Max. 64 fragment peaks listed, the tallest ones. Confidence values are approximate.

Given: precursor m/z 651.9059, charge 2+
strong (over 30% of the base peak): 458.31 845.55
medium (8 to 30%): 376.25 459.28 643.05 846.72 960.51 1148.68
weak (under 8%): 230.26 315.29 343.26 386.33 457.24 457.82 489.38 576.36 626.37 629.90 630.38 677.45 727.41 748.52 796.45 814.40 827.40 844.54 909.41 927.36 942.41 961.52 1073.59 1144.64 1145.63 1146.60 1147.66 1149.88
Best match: (tmt)-LDPATSIK(tmt)
Confidence: very high, 99%
PTMs: a TMT 6/10/11-plex tag on the N-terminus and a TMT 6/10/11-plex tag on K8
Theoretical neutral mass: 1301.7960 Da
Mass error: +0.9 ppm
Intensity explained: 83%
Backbone bonds with an ion: 6 of 7
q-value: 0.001
Source protein: Large ribosomal subunit protein uL13c (rpl13, B1X4Y2)
Position in protein: 143-150
Measured neutral mass: 1301.797 Da
Assignments:
- 845.55: y6
- 458.31: b2
- 846.72: y6 M+1
- 376.25: y1
- 459.28: b2 M+1
- 960.51: y7
- 643.05: parent-H2O^2
- 343.26: b1
- 576.36: y3
- 677.45: y4
- 315.29: a1
- 961.52: y7 M+1
- 827.40: y6-H2O
- 489.38: y2
- 814.40: b6
- 626.37: b4
- 727.41: b5
- 796.45: b6-H2O

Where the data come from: Species of origin: Paulinella chromatophora. Experimental condition: material: cells; channels: 10 differential centrifugation fractions plus whole cell lysate. The peptides result from digestion with trypsin. The instrument was Orbitrap Fusion Lumos, and the fragmentation method was CID. Expect fragment mass errors of up to 0.5 m/z.